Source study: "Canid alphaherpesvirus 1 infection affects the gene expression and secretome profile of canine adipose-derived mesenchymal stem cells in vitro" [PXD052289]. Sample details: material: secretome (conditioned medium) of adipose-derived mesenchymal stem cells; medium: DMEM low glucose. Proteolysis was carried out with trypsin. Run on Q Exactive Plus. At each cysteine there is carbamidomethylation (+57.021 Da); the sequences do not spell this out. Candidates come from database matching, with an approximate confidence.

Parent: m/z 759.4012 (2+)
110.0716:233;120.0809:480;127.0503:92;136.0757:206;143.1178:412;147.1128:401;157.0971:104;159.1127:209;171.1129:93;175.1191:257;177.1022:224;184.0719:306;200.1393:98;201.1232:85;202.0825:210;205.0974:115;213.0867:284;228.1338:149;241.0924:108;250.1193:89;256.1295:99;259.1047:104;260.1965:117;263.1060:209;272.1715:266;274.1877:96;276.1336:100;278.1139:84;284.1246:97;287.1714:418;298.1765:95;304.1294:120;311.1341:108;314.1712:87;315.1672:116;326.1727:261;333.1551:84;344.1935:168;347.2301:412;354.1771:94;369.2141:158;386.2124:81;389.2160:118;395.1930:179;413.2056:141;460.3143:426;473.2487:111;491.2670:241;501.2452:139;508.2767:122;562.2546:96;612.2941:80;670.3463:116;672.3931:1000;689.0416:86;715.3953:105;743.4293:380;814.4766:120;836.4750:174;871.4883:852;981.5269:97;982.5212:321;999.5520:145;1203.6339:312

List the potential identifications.
GSGIGFQGAAPDISIK
Match confidence: secure
Not ruled out: none in contention

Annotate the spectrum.
m/z 120.08: immonium F
m/z 127.05: b2-H2O
m/z 143.12: int GI-CO
m/z 147.11: y1
m/z 171.11: int GI
m/z 177.10: int GF-CO
m/z 184.07: b3-H2O
m/z 201.12: int IS
m/z 202.08: b3
m/z 205.10: int GF
m/z 213.09: int PD
m/z 228.13: int GIG
m/z 260.20: y2
m/z 276.13: int FQ
m/z 284.12: int APD
m/z 287.17: a4
m/z 315.17: b4
m/z 326.17: int PDI
m/z 333.16: int GFQ
m/z 347.23: y3
m/z 354.18: b5-H2O
m/z 413.21: int PDIS
m/z 460.31: y4
m/z 491.27: y10-H2O++
m/z 501.25: b6-H2O
m/z 672.39: y6
m/z 743.43: y7
m/z 814.48: y8
m/z 871.49: y9
m/z 981.53: y10-H2O
m/z 982.52: y10-NH3
m/z 999.55: y10
m/z 1203.63: y12